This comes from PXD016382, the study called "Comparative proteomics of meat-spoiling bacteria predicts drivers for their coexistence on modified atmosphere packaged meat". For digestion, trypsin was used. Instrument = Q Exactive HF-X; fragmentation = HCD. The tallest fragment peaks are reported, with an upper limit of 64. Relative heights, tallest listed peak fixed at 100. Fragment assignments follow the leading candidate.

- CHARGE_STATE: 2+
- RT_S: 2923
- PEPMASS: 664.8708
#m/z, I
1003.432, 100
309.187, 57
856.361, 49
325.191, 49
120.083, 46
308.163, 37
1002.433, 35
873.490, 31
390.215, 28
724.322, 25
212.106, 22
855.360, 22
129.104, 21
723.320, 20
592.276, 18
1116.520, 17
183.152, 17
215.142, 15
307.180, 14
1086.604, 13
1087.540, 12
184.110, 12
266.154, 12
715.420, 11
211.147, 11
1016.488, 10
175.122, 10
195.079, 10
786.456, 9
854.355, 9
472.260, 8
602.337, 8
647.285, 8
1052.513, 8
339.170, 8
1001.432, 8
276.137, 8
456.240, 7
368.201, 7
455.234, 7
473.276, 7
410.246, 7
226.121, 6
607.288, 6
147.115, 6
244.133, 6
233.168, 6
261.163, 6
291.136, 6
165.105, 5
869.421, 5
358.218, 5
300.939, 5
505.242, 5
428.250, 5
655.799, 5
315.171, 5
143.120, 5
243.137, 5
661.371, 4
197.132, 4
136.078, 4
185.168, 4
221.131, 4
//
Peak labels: y1 = 175.12; a2 = 215.14; b2 = 243.14; b4-H2O = 339.17; y5 = 602.34; y6 = 715.42; y7 = 786.46; y8 = 873.49; y11 = 1086.60
Peptide call: ELGGVSAIEAINR
Reliability: highly likely, 90%
Chemical formula: C56H97N17O20; Theoretical neutral mass: 1327.7096 Da; Mass error: +13.1 ppm; Explained intensity: 12%; Bond coverage: 6 of 12; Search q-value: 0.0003; Protein match: Phosphoserine aminotransferase (serC, A0AAW9JWW8); Position in protein: 255-267; Precursor neutral mass: 1327.727 Da
Another precursor seems to contribute: NPIFMMSDSGAR [z=2] - b2 = 212.11; b3 = 325.19; y4 = 390.22; b4 = 472.26; y5 = 505.24; y6 = 592.28; y7 = 723.32; y8 = 854.36; y9 = 1001.43